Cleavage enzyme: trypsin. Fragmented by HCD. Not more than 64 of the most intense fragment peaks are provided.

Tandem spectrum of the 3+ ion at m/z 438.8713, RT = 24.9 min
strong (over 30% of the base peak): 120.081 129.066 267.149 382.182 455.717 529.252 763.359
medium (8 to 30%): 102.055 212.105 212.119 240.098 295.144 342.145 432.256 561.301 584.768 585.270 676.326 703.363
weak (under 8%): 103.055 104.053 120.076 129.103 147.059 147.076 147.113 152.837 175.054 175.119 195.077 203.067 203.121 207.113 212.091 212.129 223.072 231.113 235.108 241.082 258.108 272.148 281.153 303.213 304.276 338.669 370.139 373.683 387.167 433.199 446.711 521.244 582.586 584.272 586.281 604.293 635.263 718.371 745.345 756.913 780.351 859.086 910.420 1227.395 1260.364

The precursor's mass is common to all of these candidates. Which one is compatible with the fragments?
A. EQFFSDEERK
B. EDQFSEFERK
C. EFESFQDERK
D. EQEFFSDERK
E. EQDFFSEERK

A, peptide EQFFSDEERK.

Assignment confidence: 99%
What each peak is: immonium F 120.081 | y6 763.359 | y7 2+ 455.717 | y6 2+ 382.182 | y8 2+ 529.252 | internal FF-CO 267.149 | b2-H2O 240.098 | y5 676.326 | y9-NH3 2+ iso1 585.270 | y4 561.301 | y9-NH3 2+ 584.768 | internal FF 295.144 | y3 432.256 | a1 102.055 | y4-H2O 2+ 272.148 | y5 2+ 338.669 | y7 910.420 | y2 303.213 | y6-H2O 745.345 | b3-H2O 387.167 | internal FS 235.108 | internal FS-CO 207.113 | b2 258.108 | y1 147.113 | y1-H2O 129.103 | y7-H2O 2+ 446.711 | y4 2+ 281.153 | internal SD 203.067 | b2-NH3 241.082 | y9-H2O 2+ 584.272 | prec-NH3 3+ 433.199